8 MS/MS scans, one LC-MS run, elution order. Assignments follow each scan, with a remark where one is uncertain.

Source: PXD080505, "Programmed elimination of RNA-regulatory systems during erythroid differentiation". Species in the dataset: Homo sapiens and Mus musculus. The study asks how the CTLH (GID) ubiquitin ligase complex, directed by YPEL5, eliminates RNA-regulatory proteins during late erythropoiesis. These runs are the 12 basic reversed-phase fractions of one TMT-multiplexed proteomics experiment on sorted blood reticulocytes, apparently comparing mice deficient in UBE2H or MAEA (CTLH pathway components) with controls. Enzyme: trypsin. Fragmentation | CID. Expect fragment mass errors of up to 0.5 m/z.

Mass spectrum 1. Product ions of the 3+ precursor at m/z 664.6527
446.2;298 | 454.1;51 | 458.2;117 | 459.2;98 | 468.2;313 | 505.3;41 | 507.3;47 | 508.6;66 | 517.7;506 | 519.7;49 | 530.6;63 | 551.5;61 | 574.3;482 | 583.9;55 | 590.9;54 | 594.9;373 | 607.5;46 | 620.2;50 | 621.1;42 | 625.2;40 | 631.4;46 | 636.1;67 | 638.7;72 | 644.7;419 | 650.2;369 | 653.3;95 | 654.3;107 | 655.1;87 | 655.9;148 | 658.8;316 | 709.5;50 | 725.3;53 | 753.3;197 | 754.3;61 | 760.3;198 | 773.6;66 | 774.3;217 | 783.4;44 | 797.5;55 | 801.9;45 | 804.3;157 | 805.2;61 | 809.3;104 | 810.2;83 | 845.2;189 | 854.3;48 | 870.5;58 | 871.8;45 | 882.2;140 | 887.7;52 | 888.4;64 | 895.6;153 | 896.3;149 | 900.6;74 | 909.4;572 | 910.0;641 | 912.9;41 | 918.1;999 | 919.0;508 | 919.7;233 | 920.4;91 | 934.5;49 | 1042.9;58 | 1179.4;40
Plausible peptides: {"(tmt)-GYGFVHFETQEAAER with a sodium ion in place of a proton (+21.982 Da) (unlocalised)": 0.90}
Fragment matches: [(446.2, "y4"), (804.3, "y7"), (620.2, "y10++"), (507.3, "b3"), (654.3, "b4"), (753.3, "b5"), (594.9, "b8++"), (709.5, "b10++"), (774.3, "b11++"), (809.3, "b12++"), (845.2, "b13++"), (909.4, "b14++"), (658.8, "prec-H2O+++"), (754.3, "b5 13C"), (805.2, "y7 13C")]

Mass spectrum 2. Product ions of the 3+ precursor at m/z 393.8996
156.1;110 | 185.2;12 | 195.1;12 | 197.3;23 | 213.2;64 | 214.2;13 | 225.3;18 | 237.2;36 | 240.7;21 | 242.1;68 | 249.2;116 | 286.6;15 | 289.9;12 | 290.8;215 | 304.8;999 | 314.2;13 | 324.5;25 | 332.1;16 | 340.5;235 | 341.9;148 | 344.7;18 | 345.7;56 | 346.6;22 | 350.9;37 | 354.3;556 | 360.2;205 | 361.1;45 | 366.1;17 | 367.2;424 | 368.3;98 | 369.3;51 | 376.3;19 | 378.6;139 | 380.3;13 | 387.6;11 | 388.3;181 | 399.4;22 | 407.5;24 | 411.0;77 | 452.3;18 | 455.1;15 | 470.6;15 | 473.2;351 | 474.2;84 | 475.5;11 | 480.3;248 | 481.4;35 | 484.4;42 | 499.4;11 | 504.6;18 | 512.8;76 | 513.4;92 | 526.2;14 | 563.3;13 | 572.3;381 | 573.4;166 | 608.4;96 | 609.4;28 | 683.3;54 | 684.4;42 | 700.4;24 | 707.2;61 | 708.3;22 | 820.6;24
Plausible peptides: {"(tmt)-HLQVIFGH": 0.99}
Matched intensity: 72%
Peptide ends: one end was not made by the enzyme
Order taken from the database: none
Fragment matches: [(156.1, "y1"), (213.2, "y2"), (360.2, "y3"), (473.2, "y4"), (237.2, "y4++"), (572.3, "y5"), (700.4, "y6"), (350.9, "y6++"), (367.2, "b1"), (480.3, "b2"), (240.7, "b2++"), (608.4, "b3"), (304.8, "b3++"), (354.3, "b4++"), (820.6, "b5"), (411.0, "b5++"), (484.4, "b6++"), (512.8, "b7++"), (388.3, "prec-H2O+++"), (361.1, "y3 13C"), (368.3, "b1 13C"), (474.2, "y4 13C"), (481.4, "b2 13C"), (573.4, "y5 13C"), (609.4, "b3 13C")]

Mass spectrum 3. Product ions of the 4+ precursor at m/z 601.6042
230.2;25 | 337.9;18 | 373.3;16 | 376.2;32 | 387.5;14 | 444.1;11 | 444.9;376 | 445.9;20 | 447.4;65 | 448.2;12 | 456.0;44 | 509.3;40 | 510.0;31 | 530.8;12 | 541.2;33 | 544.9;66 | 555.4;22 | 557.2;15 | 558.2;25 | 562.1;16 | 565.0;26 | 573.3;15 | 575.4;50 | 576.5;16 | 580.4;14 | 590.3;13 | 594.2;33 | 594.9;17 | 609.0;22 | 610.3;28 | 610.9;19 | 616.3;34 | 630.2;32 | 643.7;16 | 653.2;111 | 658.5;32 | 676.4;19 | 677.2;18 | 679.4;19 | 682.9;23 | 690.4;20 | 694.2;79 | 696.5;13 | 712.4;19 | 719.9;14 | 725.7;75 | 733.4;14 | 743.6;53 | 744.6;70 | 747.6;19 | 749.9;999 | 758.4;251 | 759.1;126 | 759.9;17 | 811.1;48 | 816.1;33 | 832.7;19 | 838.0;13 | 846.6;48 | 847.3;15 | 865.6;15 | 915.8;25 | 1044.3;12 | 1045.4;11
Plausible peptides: none found

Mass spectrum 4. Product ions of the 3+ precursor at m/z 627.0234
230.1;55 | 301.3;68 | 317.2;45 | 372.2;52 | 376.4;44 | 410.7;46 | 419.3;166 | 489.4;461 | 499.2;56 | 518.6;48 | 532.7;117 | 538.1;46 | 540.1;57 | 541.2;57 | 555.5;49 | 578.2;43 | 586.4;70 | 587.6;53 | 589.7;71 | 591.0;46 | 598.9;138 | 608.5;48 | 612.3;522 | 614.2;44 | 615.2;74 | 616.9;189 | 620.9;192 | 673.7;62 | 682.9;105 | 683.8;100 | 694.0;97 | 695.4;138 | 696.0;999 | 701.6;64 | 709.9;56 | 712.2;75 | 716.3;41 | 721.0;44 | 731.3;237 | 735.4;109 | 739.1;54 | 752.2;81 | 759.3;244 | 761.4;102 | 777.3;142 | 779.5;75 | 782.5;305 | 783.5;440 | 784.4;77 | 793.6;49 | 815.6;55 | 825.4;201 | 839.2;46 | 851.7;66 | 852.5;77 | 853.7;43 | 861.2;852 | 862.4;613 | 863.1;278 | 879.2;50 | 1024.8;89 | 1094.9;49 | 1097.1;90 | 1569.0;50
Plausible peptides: {"(tmt)-STPAITLENPDIK(tmt) with a sodium ion in place of a proton (+21.982 Da); the site is not settled": 0.90}
Fragment matches: [(376.4, "y1"), (489.4, "y2"), (419.3, "y5++"), (591.0, "y8++"), (682.9, "y10++"), (731.3, "y11++"), (317.2, "b1"), (586.4, "b4"), (696.0, "b11++"), (752.2, "b12++")]

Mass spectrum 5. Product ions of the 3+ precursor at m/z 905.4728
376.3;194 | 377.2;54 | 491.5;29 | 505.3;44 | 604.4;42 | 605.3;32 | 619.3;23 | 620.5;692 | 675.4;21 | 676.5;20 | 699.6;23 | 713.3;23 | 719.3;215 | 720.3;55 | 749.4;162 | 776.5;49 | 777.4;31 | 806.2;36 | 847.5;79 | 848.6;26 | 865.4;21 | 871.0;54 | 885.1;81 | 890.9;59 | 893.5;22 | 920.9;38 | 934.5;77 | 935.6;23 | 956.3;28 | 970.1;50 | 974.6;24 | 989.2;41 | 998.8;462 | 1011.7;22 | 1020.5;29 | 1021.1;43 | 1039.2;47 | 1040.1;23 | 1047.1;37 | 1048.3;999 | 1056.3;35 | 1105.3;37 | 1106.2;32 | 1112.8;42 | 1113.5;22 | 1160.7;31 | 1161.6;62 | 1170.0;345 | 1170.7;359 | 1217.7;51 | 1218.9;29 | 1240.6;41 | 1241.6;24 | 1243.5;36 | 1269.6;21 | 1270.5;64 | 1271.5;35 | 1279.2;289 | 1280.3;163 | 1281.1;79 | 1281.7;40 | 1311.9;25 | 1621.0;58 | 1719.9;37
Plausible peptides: no reliable match

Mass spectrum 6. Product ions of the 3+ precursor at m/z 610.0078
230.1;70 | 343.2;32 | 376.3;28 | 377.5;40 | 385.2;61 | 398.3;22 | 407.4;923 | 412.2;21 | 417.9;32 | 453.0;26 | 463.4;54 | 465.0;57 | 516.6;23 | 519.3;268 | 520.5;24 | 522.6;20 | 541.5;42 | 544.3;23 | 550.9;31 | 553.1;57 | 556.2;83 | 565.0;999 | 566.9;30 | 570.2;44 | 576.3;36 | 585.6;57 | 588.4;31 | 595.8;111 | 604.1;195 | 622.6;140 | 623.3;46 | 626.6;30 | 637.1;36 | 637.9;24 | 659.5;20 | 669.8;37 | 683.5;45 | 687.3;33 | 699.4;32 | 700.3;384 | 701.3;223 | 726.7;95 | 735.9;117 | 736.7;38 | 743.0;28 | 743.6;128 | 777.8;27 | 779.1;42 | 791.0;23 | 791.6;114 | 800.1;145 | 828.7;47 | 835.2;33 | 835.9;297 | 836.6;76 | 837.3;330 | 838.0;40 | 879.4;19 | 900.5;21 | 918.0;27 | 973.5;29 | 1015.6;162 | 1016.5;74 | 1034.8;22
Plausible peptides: {"(tmt)-ILEDSLDTNLSK(tmt) with a sodium ion in place of a proton (+21.982 Da) (unlocalised)": 0.90}
Fragment matches: [(376.3, "y1"), (463.4, "y2"), (791.6, "y5"), (465.0, "y6++"), (565.0, "y8++"), (622.6, "y9++"), (743.6, "y11++"), (343.2, "b1"), (585.6, "b3"), (700.3, "b4"), (900.5, "b6"), (519.3, "b7++"), (726.7, "b11++"), (556.2, "y8-H2O++"), (604.1, "prec-H2O+++"), (701.3, "b4 13C")]

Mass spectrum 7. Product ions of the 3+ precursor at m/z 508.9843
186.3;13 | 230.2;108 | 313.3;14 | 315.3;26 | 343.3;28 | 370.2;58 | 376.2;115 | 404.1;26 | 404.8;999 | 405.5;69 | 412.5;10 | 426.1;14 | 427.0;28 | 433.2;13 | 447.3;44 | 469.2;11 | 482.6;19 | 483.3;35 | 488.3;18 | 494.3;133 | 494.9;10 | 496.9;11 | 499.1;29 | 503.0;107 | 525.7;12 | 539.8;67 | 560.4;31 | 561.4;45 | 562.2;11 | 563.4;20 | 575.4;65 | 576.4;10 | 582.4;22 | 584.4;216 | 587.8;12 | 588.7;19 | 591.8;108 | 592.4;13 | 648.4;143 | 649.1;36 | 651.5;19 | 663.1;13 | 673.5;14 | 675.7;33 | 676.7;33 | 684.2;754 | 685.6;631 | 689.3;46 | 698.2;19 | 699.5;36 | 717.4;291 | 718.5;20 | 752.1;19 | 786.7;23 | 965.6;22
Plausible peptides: {"(tmt)-LGTSELLLAK(tmt) with a sodium ion in place of a proton (+21.982 Da); the site is not settled": 0.40, "none of these": 0.60}
Fragment matches: [(376.2, "y1"), (447.3, "y2"), (560.4, "y3"), (786.7, "y5"), (591.8, "y9++"), (343.3, "b1"), (370.2, "b5++"), (427.0, "b6++"), (965.6, "b7"), (539.8, "b8++"), (575.4, "b9++"), (315.3, "a1"), (503.0, "prec-H2O+++")]

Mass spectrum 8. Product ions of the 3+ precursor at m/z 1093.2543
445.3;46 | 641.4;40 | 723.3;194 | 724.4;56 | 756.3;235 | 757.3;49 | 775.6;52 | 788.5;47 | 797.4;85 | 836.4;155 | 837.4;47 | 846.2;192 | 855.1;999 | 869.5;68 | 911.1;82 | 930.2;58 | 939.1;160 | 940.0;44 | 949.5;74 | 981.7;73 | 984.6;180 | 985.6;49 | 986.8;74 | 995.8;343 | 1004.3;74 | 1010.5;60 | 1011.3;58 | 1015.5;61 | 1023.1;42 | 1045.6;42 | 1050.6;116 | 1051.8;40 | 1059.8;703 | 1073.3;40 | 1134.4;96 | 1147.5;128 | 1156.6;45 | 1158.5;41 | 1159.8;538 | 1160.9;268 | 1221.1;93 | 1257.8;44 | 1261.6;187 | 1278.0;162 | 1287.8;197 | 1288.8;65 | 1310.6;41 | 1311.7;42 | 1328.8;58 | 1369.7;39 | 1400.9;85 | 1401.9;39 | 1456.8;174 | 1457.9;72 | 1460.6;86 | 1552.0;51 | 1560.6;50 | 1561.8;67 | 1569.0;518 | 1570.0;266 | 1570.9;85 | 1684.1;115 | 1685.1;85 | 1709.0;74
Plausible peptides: unidentified